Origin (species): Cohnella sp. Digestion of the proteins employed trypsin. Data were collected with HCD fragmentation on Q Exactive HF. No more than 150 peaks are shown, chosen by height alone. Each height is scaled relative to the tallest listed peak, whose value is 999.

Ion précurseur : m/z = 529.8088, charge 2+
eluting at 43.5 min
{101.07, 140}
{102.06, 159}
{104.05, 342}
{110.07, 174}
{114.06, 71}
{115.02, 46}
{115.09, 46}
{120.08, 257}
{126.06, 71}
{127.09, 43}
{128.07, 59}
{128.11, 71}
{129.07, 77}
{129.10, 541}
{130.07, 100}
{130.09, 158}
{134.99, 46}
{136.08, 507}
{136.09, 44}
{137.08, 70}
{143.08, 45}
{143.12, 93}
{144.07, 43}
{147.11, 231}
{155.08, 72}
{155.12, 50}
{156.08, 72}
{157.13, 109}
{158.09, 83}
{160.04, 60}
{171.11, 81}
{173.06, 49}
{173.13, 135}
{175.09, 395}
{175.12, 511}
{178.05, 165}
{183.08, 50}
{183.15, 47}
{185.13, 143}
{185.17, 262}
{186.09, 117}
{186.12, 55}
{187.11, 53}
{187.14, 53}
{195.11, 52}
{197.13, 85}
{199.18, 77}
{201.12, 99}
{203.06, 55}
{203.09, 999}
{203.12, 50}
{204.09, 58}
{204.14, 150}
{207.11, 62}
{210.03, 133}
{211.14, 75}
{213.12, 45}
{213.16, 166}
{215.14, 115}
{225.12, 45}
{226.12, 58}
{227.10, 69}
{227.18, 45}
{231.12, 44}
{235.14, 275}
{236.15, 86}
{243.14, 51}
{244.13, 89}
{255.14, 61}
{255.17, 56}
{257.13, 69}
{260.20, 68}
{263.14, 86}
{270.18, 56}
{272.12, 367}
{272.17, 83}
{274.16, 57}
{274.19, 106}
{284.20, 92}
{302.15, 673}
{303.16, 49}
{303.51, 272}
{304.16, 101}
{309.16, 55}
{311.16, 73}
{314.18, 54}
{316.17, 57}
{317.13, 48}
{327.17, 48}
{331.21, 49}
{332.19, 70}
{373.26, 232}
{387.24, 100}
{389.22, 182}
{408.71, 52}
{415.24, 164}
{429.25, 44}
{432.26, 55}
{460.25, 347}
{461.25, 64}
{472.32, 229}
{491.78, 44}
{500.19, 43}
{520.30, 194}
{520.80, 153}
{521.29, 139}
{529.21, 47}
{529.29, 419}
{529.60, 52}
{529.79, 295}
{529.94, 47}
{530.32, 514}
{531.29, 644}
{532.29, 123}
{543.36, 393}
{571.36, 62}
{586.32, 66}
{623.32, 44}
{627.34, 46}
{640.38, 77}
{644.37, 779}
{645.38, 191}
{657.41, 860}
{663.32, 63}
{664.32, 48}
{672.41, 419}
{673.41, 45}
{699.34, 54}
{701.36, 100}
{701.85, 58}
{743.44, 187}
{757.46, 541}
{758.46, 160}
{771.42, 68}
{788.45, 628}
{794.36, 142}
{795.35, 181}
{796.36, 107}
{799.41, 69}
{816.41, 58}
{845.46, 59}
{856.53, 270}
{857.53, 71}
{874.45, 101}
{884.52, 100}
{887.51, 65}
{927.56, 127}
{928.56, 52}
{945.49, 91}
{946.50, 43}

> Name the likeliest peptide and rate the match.
MAVILAAGQGK (prob. 0.99)

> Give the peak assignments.
b2+ 203.09, y7+ 644.37, b3+ 302.15, y1-H2O+ 129.10, y8+ 757.46, a2+ 175.09, y5+ 460.25, imm. M 104.05, y9+ 856.53, y1+ 147.11, y7+ M+1 645.38, y4+ 389.22, b4+ 415.24, y8+ M+1 758.46, y1-NH3+ 130.09, y2+ 204.14, imm. Q 101.07, precursor-NH3++ 521.29, y10+ 927.56, a4+ 387.24, int(AVI) 284.20, y9+ M+1 857.53, y3+ 332.19, y5+ M+1 461.25, b2+ M+1 204.09, a3+ 274.16, y2-H2O+ 186.12, y3-H2O+ 314.18, y2-NH3+ 187.11, y10+ M+1 928.56, b3+ M+1 303.16, y7-NH3+ 627.34

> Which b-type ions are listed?
b2, b3 and b4.